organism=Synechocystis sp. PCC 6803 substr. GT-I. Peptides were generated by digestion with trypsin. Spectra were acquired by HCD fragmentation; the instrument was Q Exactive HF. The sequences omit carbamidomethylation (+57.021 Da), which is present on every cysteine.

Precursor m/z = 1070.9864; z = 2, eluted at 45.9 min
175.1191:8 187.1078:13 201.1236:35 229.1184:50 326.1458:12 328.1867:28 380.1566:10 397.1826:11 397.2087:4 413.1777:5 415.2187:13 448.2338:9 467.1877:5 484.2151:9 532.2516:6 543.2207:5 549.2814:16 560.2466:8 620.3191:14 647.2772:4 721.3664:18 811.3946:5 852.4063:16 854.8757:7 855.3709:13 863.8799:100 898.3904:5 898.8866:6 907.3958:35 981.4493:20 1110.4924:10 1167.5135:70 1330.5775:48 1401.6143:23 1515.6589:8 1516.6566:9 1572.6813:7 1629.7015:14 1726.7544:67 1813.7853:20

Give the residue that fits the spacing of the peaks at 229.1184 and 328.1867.
A difference of 99.0683 is observed; it matches valine (V), residue mass 99.0684.

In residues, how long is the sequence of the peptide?
20 residues.

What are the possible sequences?
DIVSPGGNAYGEEMTATCLR 0.99

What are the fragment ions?
y1: 175.1191
y3: 448.2338
y4: 549.2814
y5: 620.3191
y6: 721.3664
y7: 852.4063
y8: 981.4493
y9: 1110.4924
y10: 1167.5135
y11: 1330.5775
y12: 1401.6143
y13: 1515.6589
y14: 1572.6813
y15: 1629.7015
y16: 1726.7544
y16^2: 863.8799
y17: 1813.7853
y17^2: 907.3958
b2: 229.1184
b3: 328.1867
b4: 415.2187
b9: 811.3946
y4-17: 532.2516
y16-18^2: 854.8757
y16-17^2: 855.3709
y17-18^2: 898.3904
y17-17^2: 898.8866
b4-18: 397.2087
a2: 201.1236
internal VS: 187.1078
internal PGGN: 326.1458
internal PGGNA: 397.1826
internal PGGNAY: 560.2466
y13 13C: 1516.6566

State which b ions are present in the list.
b2, b3, b4 and b9.

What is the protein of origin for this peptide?
Allophycocyanin alpha chain (apcA, Q01951), residues 64 to 83.

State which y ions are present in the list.
y1, y3, y4, y5, y6, y7, y8, y9, y10, y11, y12, y13, y14, y15, y16 and y17.

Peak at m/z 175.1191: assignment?
m/z 175.1191, ion y1, the last residue (R), charge 1+.